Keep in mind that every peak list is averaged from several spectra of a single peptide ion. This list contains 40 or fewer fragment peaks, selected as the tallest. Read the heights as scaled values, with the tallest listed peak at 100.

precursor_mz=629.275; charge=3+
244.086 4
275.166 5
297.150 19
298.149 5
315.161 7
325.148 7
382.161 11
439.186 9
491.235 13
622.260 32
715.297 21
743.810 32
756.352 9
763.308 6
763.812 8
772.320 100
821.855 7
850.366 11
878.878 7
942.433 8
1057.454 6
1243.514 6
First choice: EGGVGGWGEDWQHSEQK
P(correct): 99%
Modified residues: none
Formula: C81H112N24O29
Calculated mass: 1884.8027 Da
Matched intensity: 91%
Cleavages seen: 12 of 16
Residues whose order the peaks leave open: G8-E9, Q12-H13, S14-E15, Q16-K17
Annotated peaks: 244.09 -> b3+, 275.17 -> y2+, 325.15 -> b4-H2O+, 382.16 -> b5-H2O+, 439.19 -> b6-H2O+, 491.24 -> y4+, 622.26 -> y10++, 715.30 -> y11++, 743.81 -> y12++, 756.35 -> y6+, 763.31 -> y13-H2O++, 763.81 -> y13-NH3++, 772.32 -> y13++, 821.86 -> y14++, 850.37 -> y15++, 878.88 -> y16++, 942.43 -> y7+, 1057.45 -> y8+, 1243.51 -> y10+

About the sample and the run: Origin (species): Zea mays. MS2 fragmentation method: CID.